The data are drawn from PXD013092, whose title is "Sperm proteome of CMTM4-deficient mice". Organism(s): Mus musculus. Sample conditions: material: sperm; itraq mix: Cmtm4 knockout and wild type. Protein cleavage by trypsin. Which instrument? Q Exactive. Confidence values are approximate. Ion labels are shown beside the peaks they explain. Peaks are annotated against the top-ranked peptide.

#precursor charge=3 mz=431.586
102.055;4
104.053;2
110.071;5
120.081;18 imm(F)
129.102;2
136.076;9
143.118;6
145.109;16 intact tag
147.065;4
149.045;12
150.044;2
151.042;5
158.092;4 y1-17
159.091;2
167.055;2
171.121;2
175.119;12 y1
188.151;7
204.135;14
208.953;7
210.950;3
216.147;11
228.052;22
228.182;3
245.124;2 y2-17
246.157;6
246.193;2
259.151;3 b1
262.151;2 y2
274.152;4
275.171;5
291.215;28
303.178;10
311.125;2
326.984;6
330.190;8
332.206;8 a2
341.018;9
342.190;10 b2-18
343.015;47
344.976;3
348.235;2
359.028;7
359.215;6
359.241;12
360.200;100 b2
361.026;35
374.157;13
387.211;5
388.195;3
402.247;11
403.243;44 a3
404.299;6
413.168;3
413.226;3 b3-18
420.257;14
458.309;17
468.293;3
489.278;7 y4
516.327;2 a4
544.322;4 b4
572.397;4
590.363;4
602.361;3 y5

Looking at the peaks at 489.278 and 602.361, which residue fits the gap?
The residue mass of leucine or isoleucine (L/I) is 113.084, which matches the gap of 113.083.

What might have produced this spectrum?
#1 (itraq4)-NTAIFINISR [99%]

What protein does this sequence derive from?
Glyoxylate reductase/hydroxypyruvate reductase (Grhpr, Q91Z53), residues 236 to 245.

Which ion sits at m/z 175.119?
The peak at m/z 175.119 is assigned to y1, which represents the last residue (R), charge 1+.

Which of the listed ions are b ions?
b1, b2 and b4.